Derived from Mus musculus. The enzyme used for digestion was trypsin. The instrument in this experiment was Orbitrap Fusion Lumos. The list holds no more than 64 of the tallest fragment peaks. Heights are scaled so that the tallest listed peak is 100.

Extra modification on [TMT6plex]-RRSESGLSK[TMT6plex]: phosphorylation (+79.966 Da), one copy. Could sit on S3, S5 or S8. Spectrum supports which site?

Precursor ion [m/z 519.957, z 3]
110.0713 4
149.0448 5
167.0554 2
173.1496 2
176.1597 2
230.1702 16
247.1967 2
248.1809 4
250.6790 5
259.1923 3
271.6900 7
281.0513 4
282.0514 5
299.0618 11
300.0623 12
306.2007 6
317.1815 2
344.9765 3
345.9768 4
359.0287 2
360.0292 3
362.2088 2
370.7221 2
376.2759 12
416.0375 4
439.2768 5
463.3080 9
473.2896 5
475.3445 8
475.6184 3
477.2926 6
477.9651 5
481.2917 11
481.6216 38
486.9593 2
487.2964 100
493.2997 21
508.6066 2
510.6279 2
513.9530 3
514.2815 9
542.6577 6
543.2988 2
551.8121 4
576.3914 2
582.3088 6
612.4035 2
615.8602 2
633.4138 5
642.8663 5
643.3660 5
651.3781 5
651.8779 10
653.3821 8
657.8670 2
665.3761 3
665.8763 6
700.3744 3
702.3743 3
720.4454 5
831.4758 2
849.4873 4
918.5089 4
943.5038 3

y5 at 720.4454 and y6 at 849.4873 will fit S3 but will not fit S5. Judged by y2 at 463.3080, y4 at 633.4138 and y5 at 720.4454, the fit is to S3 and not to S8. Result: site S3, [TMT6plex]-RRS[Phospho]ESGLSK[TMT6plex].

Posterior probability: 99%
Peak annotations:
487.2964 → p-H3PO4+++
230.1702 → intact tag
376.2759 → y1
514.2815 → p-NH3+++
463.3080 → y2
271.6900 → b2++
306.2007 → b3-H3PO4++
633.4138 → y4
720.4454 → y5
918.5089 → y7-H3PO4
849.4873 → y6
513.9530 → p-H2O+++
576.3914 → y3
831.4758 → y6-H2O
370.7221 → b4-H3PO4++